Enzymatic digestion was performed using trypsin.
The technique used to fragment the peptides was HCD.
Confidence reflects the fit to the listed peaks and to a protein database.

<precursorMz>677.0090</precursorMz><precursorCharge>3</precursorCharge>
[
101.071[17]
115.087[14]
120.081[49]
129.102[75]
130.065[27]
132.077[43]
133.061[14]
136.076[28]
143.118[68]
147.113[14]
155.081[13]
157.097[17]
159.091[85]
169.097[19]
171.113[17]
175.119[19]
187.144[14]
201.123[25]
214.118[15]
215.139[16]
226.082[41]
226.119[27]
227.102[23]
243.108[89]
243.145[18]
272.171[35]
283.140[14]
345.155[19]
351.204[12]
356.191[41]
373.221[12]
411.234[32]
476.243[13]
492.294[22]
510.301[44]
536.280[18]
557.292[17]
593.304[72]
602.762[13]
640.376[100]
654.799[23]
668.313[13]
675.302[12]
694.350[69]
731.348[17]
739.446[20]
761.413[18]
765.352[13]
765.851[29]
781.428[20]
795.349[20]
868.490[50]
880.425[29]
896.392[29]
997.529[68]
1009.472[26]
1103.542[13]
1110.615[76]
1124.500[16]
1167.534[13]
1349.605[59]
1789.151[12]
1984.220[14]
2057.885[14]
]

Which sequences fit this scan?
GIPANKVPQDEWTGYTPR (99%)

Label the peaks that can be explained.
101.071 = immonium Q, 136.076 = immonium Y, 143.118 = a2, 159.091 = immonium W, 171.113 = b2, 175.119 = y1, 272.171 = y2, 283.140 = internal-PAN, 345.155 = internal-WTG, 356.191 = y3-NH3, 373.221 = y3, 411.234 = internal-PANK, 510.301 = internal-PANKV, 536.280 = y4, 593.304 = y5, 694.350 = y6, 880.425 = y7, 1009.472 = y8, 1124.500 = y9, 1349.605 = y11

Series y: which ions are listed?
y1, y2, y3, y4, y5, y6, y7, y8, y9 and y11.

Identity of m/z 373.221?
For m/z 373.221, the assignment is y3: the last 3 residues (TPR), charge 1+.

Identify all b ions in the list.
b2.

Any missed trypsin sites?
Missed sites: 1, after K6.